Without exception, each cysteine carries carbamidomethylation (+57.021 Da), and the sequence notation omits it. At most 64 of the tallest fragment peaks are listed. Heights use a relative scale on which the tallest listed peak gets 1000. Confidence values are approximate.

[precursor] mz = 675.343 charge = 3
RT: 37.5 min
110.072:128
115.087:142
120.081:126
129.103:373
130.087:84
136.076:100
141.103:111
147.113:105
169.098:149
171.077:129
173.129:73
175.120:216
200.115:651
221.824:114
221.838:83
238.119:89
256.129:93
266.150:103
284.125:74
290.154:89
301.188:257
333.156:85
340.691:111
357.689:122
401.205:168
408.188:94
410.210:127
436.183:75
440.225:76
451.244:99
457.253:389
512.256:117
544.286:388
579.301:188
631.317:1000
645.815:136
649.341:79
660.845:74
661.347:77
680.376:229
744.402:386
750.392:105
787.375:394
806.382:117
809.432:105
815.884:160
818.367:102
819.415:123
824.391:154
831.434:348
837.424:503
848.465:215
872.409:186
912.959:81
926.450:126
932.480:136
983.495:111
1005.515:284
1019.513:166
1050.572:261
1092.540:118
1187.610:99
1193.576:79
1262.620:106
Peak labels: 175.12: y1 +R | 457.25: y4 +PGQ | 544.29: y5 +S | 631.32: y6 +S | 744.40: y7 +L | 831.43: y8 +S | 932.48: y9 +T | 1019.51: y10 +S | 1187.61: y12 +PA | 912.96: y19^2 | 200.12: b1 +[Carbamyl]-R | 451.24: b4 +PPG | 649.34: b6 +PT | 750.39: b7 +T | 837.42: b8 +S | 1005.52: b10 +PA | 1092.54: b11 +S | 440.23: y4-NH3 | 819.42: b8-H2O | 410.21: b8-H2O^2 | 1262.62: b13-H2O | 809.43: a8 | 141.10: int(PA-CO) | 169.10: int(PA) | 238.12: int(GPT-H2O) | 256.13: int(GPT)
Ranking:
1) [Carbamyl]-RPPGPTTSPASTSLSSPGQR | high, 99%
Modifications: carbamylation on the N-terminus
Chemical formula: C83H138N28O31
Theoretical neutral mass: 2023.0083 Da
Bonds covered: 13 of 19
Species: Homo sapiens
Precursor neutral mass: 2023.007 Da

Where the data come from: The sample was prepared from Homo sapiens. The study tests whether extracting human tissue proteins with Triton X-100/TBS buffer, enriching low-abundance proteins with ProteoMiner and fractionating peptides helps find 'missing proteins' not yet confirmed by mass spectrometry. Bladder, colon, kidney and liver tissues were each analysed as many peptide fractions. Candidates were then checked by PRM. Recorded for this sample: material: bladder tissue; method: LC-MS/MS, Q Exactive HF. Digestion: trypsin. Fragmented by HCD.